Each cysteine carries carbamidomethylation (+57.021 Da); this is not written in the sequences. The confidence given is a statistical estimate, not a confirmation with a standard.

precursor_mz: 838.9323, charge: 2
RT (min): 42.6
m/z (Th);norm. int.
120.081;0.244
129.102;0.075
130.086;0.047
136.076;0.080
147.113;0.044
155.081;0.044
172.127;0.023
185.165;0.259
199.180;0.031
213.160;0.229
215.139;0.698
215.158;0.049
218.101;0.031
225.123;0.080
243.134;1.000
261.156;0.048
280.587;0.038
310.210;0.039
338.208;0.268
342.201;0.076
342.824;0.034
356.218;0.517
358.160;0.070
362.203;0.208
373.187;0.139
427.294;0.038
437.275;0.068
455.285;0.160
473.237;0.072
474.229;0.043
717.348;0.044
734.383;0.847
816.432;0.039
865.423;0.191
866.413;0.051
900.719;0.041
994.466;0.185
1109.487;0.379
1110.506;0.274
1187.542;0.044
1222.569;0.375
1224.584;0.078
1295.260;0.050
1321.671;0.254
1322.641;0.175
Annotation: 147.113: y1 | 261.156: y2 | 362.203: y3 | 734.383: y6 | 865.423: y7 | 994.466: y8 | 1109.487: y9 | 1222.569: y10 | 243.134: b2 | 356.218: b3 | 455.285: b4 | 129.102: y1-H2O | 130.086: y1-NH3 | 473.237: y4-NH3 | 225.123: b2-H2O | 338.208: b3-H2O | 437.275: b4-H2O | 215.139: a2 | 427.294: a4 | 185.165: internal-IV-CO | 213.160: internal-IV | 358.160: internal-LDE | 373.187: internal-PFQ | 474.229: internal-PFQT | 120.081: imm(F) | 866.413: y7+i | 1110.506: y9+i
Call: EIIVLDEMPFQTNK (firm)
Modified residues: none; Molecular formula: C75H121N17O24S; Precursor mass error: +0.6 ppm; Share of listed intensity explained: 85%; Backbone bonds with an ion: 10 of 13; From protein: DNA gyrase subunit A (gyrA, P48370); Residues: 259-272; Observed mass: 1675.850 Da

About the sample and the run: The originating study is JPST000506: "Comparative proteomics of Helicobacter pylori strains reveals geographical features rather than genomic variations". The sample: organism: Helicobacter pylori. Proteolysis was carried out with trypsin.